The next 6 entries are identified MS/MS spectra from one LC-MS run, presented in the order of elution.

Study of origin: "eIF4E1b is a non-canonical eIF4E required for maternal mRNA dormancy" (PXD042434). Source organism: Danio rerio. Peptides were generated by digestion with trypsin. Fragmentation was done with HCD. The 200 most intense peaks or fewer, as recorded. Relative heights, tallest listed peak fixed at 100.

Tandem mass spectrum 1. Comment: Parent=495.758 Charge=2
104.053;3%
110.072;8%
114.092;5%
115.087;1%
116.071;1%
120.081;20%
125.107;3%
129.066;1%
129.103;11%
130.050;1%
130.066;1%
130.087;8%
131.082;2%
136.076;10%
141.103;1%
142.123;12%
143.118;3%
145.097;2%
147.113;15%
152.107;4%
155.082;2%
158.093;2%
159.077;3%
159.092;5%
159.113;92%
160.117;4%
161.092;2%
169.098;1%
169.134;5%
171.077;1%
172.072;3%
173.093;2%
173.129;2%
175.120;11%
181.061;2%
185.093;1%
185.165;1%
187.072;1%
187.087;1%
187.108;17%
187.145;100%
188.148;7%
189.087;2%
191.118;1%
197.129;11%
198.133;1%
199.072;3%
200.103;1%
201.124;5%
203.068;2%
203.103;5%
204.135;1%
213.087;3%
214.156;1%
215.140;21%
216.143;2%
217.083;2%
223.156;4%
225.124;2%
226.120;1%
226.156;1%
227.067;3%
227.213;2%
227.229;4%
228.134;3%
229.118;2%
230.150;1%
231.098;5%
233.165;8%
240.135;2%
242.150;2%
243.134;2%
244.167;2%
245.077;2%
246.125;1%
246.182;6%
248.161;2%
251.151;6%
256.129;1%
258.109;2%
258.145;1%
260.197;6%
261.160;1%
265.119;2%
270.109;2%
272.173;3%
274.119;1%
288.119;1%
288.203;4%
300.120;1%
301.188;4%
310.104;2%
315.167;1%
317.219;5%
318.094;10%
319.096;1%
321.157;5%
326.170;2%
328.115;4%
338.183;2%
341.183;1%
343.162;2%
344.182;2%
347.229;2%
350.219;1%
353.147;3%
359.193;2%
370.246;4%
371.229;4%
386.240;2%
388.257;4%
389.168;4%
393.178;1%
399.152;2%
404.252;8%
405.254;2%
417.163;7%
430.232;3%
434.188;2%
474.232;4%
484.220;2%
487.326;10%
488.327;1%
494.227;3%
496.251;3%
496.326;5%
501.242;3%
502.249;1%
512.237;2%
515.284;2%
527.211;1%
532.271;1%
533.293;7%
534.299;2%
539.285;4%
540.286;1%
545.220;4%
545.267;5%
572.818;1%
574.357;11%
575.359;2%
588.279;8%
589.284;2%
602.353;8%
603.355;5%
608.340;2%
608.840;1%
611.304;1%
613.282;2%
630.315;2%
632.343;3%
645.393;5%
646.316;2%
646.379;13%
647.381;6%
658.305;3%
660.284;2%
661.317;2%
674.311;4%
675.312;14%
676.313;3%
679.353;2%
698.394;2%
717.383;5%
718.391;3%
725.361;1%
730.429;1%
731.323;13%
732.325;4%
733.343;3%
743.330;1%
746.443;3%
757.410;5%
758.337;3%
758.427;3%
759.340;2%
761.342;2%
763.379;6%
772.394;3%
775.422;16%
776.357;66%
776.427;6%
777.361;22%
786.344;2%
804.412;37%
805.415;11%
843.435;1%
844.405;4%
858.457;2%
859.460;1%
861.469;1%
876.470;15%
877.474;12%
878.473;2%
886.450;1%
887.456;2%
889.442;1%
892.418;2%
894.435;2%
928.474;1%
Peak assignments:
147.113  y1 +K
260.197  y2 +L
317.219  y3 +G
487.326  y5 +GI
244.167  y5++
574.357  y6 +S
645.393  y7 +A
746.443  y8 +T
861.469  y9 +D
245.077  b2 +ED
417.163  b4 +TA
731.323  b8
844.405  b9 +L
129.103  y1-H2O
130.087  y1-NH3
227.067  b2-H2O
328.115  b3-H2O
399.152  b4-H2O
217.083  a2
389.168  a4
488.327  y5 13C
575.359  y6 13C
732.325  b8 13C
Peptide: EDTASGIGLK
Reliability: 90%
Monoisotopic mass: 989.5029 Da
Protein match: AHNAK nucleoprotein (ahnak, F1QZ50)
Protein positions: 6143-6152
Stretches of unproven order: G6-I7
Looks chimeric with: LTELEGTVK, charge 2, m/z 495.28; its peaks: b2 215.140, y2 246.182, b3 344.182, y3 347.229, y4 404.252, y5 533.293, y6 646.379, y7 775.422, y8 876.470

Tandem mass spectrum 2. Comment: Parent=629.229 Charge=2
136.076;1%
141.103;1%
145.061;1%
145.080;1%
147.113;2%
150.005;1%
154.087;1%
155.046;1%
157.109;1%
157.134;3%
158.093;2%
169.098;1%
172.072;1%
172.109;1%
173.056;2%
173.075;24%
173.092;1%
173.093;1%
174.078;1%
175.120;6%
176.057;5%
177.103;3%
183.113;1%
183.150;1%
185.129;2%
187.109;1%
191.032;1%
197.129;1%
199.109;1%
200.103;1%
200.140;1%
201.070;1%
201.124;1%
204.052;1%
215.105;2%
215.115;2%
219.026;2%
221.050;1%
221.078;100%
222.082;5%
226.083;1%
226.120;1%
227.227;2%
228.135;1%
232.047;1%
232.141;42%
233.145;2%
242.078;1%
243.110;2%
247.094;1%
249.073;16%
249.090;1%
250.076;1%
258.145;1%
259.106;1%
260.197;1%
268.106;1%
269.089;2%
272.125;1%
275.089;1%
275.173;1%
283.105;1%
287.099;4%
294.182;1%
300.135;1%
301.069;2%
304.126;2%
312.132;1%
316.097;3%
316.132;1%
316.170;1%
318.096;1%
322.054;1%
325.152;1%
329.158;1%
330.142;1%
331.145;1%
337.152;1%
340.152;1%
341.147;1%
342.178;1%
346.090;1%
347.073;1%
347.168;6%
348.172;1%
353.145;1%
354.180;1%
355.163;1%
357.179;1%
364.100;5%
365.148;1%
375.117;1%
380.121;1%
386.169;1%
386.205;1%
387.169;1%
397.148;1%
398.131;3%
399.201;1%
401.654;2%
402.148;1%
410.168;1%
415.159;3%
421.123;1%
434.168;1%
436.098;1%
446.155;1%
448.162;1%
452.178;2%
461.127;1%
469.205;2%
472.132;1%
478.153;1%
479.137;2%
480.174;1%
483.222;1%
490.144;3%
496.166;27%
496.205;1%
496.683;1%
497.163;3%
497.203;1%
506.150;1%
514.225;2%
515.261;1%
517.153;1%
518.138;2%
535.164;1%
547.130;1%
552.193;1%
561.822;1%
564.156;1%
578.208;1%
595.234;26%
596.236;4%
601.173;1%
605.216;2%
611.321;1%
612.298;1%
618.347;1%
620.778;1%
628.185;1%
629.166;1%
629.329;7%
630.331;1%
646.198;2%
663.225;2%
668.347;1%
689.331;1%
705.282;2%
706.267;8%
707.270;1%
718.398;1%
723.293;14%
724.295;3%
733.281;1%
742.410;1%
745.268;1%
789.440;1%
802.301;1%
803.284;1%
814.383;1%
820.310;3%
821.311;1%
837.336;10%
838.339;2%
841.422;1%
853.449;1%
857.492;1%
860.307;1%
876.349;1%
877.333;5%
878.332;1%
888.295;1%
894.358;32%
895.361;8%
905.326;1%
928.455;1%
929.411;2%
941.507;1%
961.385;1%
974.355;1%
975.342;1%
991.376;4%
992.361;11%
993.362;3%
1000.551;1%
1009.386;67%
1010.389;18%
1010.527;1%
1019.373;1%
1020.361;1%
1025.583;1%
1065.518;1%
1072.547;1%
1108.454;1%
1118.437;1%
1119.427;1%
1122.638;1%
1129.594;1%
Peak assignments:
175.120  y1 +R
232.141  y2 +G
347.168  y3 +D
496.166  y4 +C[+45.9877]
595.234  y5 +V
723.293  y6 +Q
837.336  y7 +N
894.358  y8 +G
1009.386  y9 +D
1108.454  y10 +V
249.073  b2 +C[+45.9877]V
364.100  b3 +D
421.123  b4 +G
535.164  b5 +N
663.225  b6 +Q
157.109  y1-H2O
158.093  y1-NH3
215.115  y2-NH3
329.158  y3-H2O
330.142  y3-NH3
478.153  y4-H2O
479.137  y4-NH3
578.208  y5-NH3
705.282  y6-H2O
706.267  y6-NH3
353.145  y6-H2O++
820.310  y7-NH3
410.168  y7-H2O++
876.349  y8-H2O
877.333  y8-NH3
991.376  y9-H2O
992.361  y9-NH3
496.683  y9-NH3++
346.090  b3-H2O
517.153  b5-H2O
518.138  b5-NH3
646.198  b6-NH3
745.268  b7-NH3
221.078  a2
145.061  int. DG-CO
172.072  int. GN
173.056  int. DG
187.109  int. VD-CO
200.140  int. QV-CO
215.105  int. VD
228.135  int. QV
243.110  int. NQ
272.125  int. VDG
287.099  int. DGN
322.054  int. C[+45.9877]DG
342.178  int. NQV
386.169  int. VDGN
399.201  int. GNQV
415.159  int. DGNQ
222.082  a2 13C
233.145  y2 13C
250.076  b2 13C
348.172  y3 13C
596.236  y5 13C
707.270  y6-NH3 13C
724.295  y6 13C
821.311  y7-NH3 13C
838.339  y7 13C
878.332  y8-NH3 13C
895.361  y8 13C
993.362  y9-NH3 13C
1010.389  y9 13C
Peptide: C[+45.9877]VDGNQVC[+45.9877]DGR
Reliability: 90%
Protein match: Uncharacterized protein si:dkey-88l16.3 isoform X1 (si:dkey-88l16.3, A0AC58GLH5)
Looks chimeric with: AIMAQLPQEQK, charge 2, m/z 628.84; its peaks: y1 147.113, b2 185.129, y2 275.173, b3 316.170, y5 629.329, y6 742.410, y8 941.507, y9 1072.547

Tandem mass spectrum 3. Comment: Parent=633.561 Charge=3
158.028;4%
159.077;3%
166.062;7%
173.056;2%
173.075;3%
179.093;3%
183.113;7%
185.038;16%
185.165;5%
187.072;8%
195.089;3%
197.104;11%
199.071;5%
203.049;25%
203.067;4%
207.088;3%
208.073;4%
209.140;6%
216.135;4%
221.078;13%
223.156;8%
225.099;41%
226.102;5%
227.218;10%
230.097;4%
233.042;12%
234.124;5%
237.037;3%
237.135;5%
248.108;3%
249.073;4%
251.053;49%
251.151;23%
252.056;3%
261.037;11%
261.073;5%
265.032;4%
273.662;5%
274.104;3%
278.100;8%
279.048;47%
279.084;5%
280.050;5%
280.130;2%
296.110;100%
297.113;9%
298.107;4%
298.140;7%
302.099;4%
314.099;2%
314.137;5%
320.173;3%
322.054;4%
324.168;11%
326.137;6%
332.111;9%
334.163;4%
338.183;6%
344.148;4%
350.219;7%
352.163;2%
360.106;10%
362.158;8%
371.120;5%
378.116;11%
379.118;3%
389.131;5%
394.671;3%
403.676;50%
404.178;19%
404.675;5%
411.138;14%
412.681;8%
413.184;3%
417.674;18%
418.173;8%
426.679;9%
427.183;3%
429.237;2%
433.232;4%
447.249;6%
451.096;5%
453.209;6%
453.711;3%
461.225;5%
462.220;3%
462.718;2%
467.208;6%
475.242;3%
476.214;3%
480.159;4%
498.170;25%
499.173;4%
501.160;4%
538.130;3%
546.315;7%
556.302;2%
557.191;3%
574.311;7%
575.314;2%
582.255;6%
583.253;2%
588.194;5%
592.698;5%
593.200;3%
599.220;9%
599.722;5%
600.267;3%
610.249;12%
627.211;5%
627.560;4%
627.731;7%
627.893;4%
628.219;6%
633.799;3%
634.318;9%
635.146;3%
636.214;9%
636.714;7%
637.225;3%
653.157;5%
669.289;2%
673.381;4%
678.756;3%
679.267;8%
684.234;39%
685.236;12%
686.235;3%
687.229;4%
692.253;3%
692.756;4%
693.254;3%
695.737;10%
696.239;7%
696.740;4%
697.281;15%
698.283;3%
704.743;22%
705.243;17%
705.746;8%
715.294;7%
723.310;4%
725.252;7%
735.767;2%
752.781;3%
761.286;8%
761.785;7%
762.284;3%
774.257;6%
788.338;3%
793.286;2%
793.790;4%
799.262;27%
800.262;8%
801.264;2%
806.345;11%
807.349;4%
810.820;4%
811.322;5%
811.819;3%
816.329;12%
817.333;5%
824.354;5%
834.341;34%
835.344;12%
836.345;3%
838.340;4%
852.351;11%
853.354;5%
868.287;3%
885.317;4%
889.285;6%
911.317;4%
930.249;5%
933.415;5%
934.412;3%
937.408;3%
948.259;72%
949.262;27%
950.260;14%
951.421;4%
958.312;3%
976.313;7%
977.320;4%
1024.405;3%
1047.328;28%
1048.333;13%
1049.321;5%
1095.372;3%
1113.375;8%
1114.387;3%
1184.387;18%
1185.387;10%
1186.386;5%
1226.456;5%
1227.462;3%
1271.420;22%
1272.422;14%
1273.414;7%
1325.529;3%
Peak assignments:
296.110  y2 +C[+45.9877]K
411.138  y3 +D
498.170  y4 +S
627.211  y5 +E
684.234  y6 +G
799.262  y7 +D
948.259  y8 +C[+45.9877]
1047.328  y9 +V
1184.387  y10 +H
592.698  y10++
1271.420  y11 +S
636.214  y11++
704.743  y12++ +H
761.286  y13++ +L
810.820  y14++ +V
885.317  y15++ +C[+45.9877]
279.048  b2 +EC[+45.9877]
378.116  b3 +V
715.294  b6 +LHS
852.351  b7 +H
426.679  b7++
951.421  b8 +V
476.214  b8++
278.100  y2-H2O
279.084  y2-NH3
480.159  y4-H2O
930.249  y8-H2O
695.737  y12-H2O++
261.037  b2-H2O
360.106  b3-H2O
610.249  b5-H2O
697.281  b6-H2O
834.341  b7-H2O
417.674  b7-H2O++
933.415  b8-H2O
467.208  b8-H2O++
599.220  b10-H2O++
627.731  b11-H2O++
692.253  b12-H2O++
735.767  b13-H2O++
793.286  b14-H2O++
251.053  a2
824.354  a7
627.560  p-H2O+++
159.077  int. GE-CO
173.056  int. DG
187.072  int. GE
197.104  int. HS-CO
203.067  int. SD
207.088  int. HS-H2O
209.140  int. HV-CO
221.078  int. C[+45.9877]V-CO
223.156  int. LH-CO
225.099  int. HS
237.037  int. C[+45.9877]D-CO
237.135  int. HV
249.073  int. C[+45.9877]V
251.151  int. LH
265.032  int. C[+45.9877]D
274.104  int. GES
302.099  int. DGE
314.099  int. ESD-H2O
320.173  int. LHS-H2O
322.054  int. C[+45.9877]DG
324.168  int. SHV
332.111  int. ESD
338.183  int. LHS
350.219  int. VLH
362.158  int. C[+45.9877]VL
389.131  int. DGES
451.096  int. C[+45.9877]DGE
461.225  int. HSHV
475.242  int. LHSH
501.160  int. HVC[+45.9877]D
226.102  int. HS 13C
252.056  a2 13C
280.050  b2 13C
297.113  y2 13C
379.118  b3 13C
418.173  b7-H2O++ 13C
427.183  b7++ 13C
499.173  y4 13C
593.200  y10++ 13C
599.722  b10-H2O++ 13C
627.893  p-H2O+++ 13C
636.714  y11++ 13C
685.236  y6 13C
686.235  y6 13C2
692.756  b12-H2O++ 13C
693.254  b12-H2O++ 13C2
696.239  y12-H2O++ 13C
696.740  y12-H2O++ 13C2
698.283  b6-H2O 13C
705.243  y12++ 13C
705.746  y12++ 13C2
761.785  y13++ 13C
762.284  y13++ 13C2
793.790  b14-H2O++ 13C
800.262  y7 13C
801.264  y7 13C2
811.322  y14++ 13C
811.819  y14++ 13C2
835.344  b7-H2O 13C
836.345  b7-H2O 13C2
853.354  b7 13C
934.412  b8-H2O 13C
949.262  y8 13C
950.260  y8 13C2
1048.333  y9 13C
1185.387  y10 13C
1186.386  y10 13C2
1272.422  y11 13C
Peptide: EC[+45.9877]VLHSHVC[+45.9877]DGESDC[+45.9877]K
Reliability: 90%
Protein match: Uncharacterized protein si:dkey-88l16.3 isoform X1 (si:dkey-88l16.3, A0AC58GLH5)
Protein positions: 2260-2275

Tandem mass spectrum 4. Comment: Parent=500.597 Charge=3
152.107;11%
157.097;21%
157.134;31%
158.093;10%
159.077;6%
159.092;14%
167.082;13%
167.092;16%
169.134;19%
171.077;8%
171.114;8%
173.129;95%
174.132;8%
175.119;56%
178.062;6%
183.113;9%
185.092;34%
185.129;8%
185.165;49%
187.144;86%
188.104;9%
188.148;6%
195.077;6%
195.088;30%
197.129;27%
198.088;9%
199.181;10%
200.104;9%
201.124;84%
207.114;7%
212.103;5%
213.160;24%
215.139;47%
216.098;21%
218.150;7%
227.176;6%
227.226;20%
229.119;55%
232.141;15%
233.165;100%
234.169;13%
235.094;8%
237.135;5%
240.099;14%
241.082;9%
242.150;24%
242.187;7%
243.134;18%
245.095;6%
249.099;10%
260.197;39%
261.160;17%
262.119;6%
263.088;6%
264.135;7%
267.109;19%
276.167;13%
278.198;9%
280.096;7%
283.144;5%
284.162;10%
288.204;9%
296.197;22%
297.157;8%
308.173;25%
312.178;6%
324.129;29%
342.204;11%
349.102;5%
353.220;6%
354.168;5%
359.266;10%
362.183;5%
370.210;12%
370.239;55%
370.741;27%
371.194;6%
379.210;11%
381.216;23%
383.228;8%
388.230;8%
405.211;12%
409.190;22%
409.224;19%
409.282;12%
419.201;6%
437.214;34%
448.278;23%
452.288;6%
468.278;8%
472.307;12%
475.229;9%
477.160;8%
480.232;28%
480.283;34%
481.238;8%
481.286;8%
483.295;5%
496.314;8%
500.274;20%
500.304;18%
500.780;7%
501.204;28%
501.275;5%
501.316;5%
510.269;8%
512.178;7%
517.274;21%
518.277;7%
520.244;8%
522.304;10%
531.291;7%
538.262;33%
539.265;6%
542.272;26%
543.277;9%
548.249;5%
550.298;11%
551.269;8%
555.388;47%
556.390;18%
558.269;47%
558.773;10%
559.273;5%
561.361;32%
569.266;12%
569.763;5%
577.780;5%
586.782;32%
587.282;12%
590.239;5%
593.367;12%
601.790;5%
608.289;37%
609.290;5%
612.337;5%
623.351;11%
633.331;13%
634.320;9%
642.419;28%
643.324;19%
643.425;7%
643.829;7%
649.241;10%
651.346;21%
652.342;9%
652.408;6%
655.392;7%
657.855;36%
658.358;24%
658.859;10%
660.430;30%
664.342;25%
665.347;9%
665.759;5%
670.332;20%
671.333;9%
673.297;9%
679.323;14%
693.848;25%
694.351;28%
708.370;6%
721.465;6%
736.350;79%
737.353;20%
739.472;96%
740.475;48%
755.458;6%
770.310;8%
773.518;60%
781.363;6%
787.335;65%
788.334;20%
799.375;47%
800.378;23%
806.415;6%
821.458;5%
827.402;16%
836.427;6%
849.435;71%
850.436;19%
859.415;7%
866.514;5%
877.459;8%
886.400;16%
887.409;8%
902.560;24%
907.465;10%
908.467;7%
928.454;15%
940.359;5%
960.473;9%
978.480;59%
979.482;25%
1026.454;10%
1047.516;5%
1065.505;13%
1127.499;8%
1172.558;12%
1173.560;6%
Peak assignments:
260.197  y2 +LK
409.190  y3 +C[+45.9877]
480.232  y4 +A
551.269  y5 +A
608.289  y6 +G
679.323  y7 +A
736.350  y8 +G
849.435  y9 +I
978.480  y10 +E
558.269  y11++ +H
1172.558  y12 +G
586.782  y12++
643.324  y13++ +L
693.848  y14++ +T
215.139  b2 +IT
522.304  b5 +LGH
651.346  b6 +E
821.458  b8 +IG
242.187  y2-H2O
960.473  y10-H2O
577.780  y12-H2O++
634.320  y13-H2O++
197.129  b2-H2O
633.331  b6-H2O
187.144  a2
623.351  a6
200.104  int. AGA
242.150  int. IGA
308.173  int. LGH
324.129  int. GHE
349.102  int. GAAC[+45.9877]
371.194  int. EIGA
437.214  int. LGHE
188.148  a2 13C
481.238  y4 13C
558.773  y11++ 13C
559.273  y11++ 13C2
587.282  y12++ 13C
609.290  y6 13C
643.829  y13++ 13C
694.351  y14++ 13C
737.353  y8 13C
850.436  y9 13C
979.482  y10 13C
1173.560  y12 13C
Peptide: ITLGHEIGAGAAC[+45.9877]LK
Reliability: 90%
Protein match: Testin (tes, F1QNJ3)
Protein positions: 10-24

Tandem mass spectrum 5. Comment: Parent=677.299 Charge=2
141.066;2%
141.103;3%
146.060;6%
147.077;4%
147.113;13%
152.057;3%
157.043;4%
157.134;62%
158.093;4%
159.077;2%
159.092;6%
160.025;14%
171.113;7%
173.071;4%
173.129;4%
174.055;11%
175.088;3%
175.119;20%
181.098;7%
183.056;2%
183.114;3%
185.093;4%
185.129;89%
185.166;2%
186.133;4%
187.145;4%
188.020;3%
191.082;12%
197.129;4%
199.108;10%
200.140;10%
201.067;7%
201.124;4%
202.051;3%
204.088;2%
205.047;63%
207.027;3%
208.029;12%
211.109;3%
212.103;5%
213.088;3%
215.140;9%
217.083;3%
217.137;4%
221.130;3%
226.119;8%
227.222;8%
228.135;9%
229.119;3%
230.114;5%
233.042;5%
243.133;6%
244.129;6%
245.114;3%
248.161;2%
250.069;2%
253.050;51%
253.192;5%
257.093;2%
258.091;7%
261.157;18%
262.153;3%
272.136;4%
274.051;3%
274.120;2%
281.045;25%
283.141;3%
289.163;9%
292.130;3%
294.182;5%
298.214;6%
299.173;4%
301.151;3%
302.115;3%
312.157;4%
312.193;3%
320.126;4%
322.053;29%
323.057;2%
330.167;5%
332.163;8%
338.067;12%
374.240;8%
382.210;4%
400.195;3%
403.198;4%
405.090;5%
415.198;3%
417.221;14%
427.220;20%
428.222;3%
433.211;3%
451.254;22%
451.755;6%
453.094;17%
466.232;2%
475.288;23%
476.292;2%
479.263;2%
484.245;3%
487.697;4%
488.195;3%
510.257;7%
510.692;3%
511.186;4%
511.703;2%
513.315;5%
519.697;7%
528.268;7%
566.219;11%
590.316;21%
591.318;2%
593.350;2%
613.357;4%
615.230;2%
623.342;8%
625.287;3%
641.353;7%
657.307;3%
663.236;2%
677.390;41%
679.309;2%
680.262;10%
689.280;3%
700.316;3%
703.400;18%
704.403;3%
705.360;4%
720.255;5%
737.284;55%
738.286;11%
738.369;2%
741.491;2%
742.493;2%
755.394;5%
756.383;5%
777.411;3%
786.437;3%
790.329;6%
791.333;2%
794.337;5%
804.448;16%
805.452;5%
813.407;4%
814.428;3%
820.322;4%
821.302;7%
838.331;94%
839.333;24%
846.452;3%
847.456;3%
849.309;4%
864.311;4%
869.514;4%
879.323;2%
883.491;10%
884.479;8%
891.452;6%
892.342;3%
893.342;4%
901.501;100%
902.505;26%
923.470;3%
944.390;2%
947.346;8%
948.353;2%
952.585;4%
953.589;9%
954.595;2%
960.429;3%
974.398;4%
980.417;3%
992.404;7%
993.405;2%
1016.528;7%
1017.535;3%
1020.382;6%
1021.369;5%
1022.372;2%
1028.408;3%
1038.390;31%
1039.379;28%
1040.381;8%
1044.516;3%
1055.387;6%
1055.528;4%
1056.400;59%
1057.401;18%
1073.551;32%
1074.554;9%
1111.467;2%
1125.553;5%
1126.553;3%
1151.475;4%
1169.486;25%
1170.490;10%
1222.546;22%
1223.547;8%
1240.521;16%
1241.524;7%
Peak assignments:
147.113  y1 +K
261.157  y2 +N
374.240  y3 +L
475.288  y4 +T
590.316  y5 +D
703.400  y6 +L
804.448  y7 +T
901.501  y8 +P
451.254  y8++
1016.528  y9 +D
1073.551  y10 +G
1222.546  y11 +C[+45.9877]
281.045  b2 +MC[+45.9877]
338.067  b3 +G
453.094  b4 +D
244.129  y2-NH3
786.437  y7-H2O
883.491  y8-H2O
884.479  y8-NH3
528.268  y10-H2O++
253.050  a2
294.182  int. PTL-H2O
312.157  int. TLD-H2O
312.193  int. PTL
322.053  int. C[+45.9877]GD
330.167  int. TLD
427.220  int. DPTL
641.353  int. PTLDTL
323.057  int. C[+45.9877]GD 13C
428.222  int. DPTL 13C
451.755  y8++ 13C
476.292  y4 13C
591.318  y5 13C
704.403  y6 13C
805.452  y7 13C
902.505  y8 13C
1017.535  y9 13C
1074.554  y10 13C
1223.547  y11 13C
Peptide: MC[+45.9877]GDPTLDTLNK
Reliability: 90%
Protein match: Tudor domain-containing 6-like isoform X1 (tdrd6b, A0AC58HQ71)
Protein positions: 428-439

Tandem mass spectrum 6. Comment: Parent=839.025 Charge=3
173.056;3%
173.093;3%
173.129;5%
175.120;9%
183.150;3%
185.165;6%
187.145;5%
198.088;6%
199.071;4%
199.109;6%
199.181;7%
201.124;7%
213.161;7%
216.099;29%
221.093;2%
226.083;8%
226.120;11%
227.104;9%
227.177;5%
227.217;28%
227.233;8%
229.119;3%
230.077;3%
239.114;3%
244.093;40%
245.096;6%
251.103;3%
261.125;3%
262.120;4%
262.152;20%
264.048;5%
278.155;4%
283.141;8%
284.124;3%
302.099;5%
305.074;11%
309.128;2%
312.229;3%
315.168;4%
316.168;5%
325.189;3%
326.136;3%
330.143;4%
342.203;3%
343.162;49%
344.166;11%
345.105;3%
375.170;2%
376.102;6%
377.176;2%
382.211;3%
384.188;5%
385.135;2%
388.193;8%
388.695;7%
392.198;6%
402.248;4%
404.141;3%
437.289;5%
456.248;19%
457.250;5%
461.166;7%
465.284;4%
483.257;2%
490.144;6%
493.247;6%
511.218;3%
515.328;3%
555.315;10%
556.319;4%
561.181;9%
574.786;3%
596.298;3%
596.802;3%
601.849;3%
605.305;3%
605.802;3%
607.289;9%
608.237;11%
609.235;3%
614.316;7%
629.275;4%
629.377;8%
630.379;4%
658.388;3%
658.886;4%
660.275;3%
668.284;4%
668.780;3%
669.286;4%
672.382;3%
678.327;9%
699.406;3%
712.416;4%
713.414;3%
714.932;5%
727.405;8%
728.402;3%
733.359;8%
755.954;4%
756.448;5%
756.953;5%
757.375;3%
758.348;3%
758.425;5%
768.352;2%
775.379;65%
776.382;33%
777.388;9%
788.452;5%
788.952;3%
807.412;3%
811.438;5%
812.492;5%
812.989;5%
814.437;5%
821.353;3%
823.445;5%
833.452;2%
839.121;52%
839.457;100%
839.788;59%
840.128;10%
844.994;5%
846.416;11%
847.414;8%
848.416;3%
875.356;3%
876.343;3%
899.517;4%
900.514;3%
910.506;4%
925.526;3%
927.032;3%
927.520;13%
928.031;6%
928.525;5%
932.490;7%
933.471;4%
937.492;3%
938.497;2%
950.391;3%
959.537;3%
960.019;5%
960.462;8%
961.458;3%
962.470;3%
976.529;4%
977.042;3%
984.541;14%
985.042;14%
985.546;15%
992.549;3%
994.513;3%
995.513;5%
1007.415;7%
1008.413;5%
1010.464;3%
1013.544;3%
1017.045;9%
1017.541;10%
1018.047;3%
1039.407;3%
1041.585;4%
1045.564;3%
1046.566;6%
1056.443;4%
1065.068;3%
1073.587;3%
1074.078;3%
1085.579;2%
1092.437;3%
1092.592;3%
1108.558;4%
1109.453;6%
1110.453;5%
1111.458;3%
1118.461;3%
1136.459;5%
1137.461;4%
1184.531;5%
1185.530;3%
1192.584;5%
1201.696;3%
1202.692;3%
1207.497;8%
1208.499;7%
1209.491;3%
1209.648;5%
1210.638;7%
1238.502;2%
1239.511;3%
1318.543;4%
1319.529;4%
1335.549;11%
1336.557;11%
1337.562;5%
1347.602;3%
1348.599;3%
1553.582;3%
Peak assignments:
278.155  y2 +MK
392.198  y3 +N
493.247  y4 +T
607.289  y5 +N
678.327  y6 +A
775.379  y7 +P
388.193  y7++
846.416  y8 +A
960.462  y9 +N
1109.453  y10 +C[+45.9877]
1238.502  y11 +E
1335.549  y12 +P
668.284  y12++
244.093  b2 +NE
343.162  b3 +V
456.248  b4 +L
555.315  b5 +V
261.125  y2-NH3
375.170  y3-NH3
757.375  y7-H2O
758.348  y7-NH3
1092.437  y10-NH3
1318.543  y12-NH3
226.083  b2-H2O
326.136  b3-NH3
216.099  a2
315.168  a3
283.141  int. NAP
312.229  int. VLV
330.143  int. NTN
342.203  int. EVL
376.102  int. C[+45.9877]PE
384.188  int. PANT
490.144  int. NC[+45.9877]PE
561.181  int. PEC[+45.9877]NA
629.275  int. PANTNM
245.096  b2 13C
344.166  b3 13C
388.695  y7++ 13C
457.250  b4 13C
556.319  b5 13C
668.780  y12++ 13C
669.286  y12++ 13C2
776.382  y7 13C
777.388  y7 13C2
847.414  y8 13C
848.416  y8 13C2
961.458  y9 13C
1110.453  y10 13C
1111.458  y10 13C2
1239.511  y11 13C
1336.557  y12 13C
1337.562  y12 13C2
Peptide: NEVLVFNTNC[+45.9877]PEC[+45.9877]NAPANTNMK
Reliability: 90%
Protein match: Zinc finger protein ZPR1 (zpr1, Q7ZTY3)
Protein positions: 236-257